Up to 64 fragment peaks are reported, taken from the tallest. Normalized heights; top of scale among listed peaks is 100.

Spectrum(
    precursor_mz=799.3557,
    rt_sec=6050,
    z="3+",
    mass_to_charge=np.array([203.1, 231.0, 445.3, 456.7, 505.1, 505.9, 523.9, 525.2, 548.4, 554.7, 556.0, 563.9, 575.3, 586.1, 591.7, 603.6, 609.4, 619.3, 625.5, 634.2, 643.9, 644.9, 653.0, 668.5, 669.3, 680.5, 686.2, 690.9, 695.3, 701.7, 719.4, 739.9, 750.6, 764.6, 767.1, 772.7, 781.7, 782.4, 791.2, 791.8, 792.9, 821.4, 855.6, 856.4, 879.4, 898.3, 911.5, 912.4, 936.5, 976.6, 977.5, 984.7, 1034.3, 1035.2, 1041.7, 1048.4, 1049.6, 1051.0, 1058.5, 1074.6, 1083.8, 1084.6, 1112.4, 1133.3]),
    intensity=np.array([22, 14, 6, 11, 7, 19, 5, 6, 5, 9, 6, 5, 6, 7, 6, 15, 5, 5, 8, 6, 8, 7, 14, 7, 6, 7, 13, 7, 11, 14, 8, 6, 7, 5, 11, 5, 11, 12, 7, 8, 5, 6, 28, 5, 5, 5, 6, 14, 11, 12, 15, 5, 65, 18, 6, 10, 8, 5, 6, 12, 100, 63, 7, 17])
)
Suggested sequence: MVVDELFSSHSDLDSDSELDR (99%)
Mods: none
Monoisotopic mass: 2395.0485 Da
Mass error: -1.4 ppm
Cleavages seen: 12 of 20
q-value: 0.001
From protein: Nuclear pore complex protein Nup133 (NUP133, Q8WUM0)
Species: Homo sapiens
Matched peaks: a2 at 203.1, b2 at 231.0, b4 at 445.3, y9++ at 525.2, y5 at 619.3, y12++ at 695.3, y14++ at 781.7, y7 at 821.4, y15++ at 855.6, y16++ at 912.4, y8 at 936.5, y17++ at 976.6, y18++ at 1034.3, y19-H2O++ at 1074.6, y19++ at 1083.8, y20++ at 1133.3

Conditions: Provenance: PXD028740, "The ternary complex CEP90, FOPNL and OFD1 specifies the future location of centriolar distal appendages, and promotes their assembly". Biological source: Homo sapiens. Sample details: strain: HEK293 Flp-In T-REx; material: centrosome-nucleus complexes; extract: streptavidin pull-down (BioID). Protein digestion was performed with trypsin. Tandem mass spectra were obtained on Orbitrap Fusion by means of CID fragmentation. Expect fragment mass errors of up to 0.5 m/z.